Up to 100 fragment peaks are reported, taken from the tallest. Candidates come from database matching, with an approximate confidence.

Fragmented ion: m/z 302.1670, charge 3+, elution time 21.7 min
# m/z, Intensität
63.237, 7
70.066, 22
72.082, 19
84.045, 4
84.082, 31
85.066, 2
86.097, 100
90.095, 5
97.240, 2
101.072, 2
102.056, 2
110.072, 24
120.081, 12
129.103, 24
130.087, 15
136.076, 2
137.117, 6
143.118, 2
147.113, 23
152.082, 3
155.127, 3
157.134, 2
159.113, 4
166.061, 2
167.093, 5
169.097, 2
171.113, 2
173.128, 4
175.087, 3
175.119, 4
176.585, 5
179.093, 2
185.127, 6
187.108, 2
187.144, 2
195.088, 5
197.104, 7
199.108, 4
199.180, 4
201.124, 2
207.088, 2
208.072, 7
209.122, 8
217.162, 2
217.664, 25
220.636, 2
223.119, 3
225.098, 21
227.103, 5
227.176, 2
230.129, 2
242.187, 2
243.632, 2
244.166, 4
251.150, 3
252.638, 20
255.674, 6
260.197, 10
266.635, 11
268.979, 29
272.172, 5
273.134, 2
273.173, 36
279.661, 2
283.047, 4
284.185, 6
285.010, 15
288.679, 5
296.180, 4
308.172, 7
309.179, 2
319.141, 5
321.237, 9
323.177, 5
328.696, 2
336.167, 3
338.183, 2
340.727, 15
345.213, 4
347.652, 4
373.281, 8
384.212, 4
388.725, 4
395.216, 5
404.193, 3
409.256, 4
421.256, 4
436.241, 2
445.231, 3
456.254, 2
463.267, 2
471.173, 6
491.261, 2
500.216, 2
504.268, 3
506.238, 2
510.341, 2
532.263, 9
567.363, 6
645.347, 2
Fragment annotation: none made
Proposed sequence: none found
Precursor neutral mass: 903.479 Da

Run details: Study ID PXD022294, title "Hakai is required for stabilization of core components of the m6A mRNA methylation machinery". The sample was sourced from Drosophila melanogaster. Experimental condition: strain: S2R+; material: cells; silac mix: Hakai knockdown (heavy) vs lacZ control knockdown (light), forward. Proteolysis: trypsin. Acquired on Q Exactive Plus with HCD.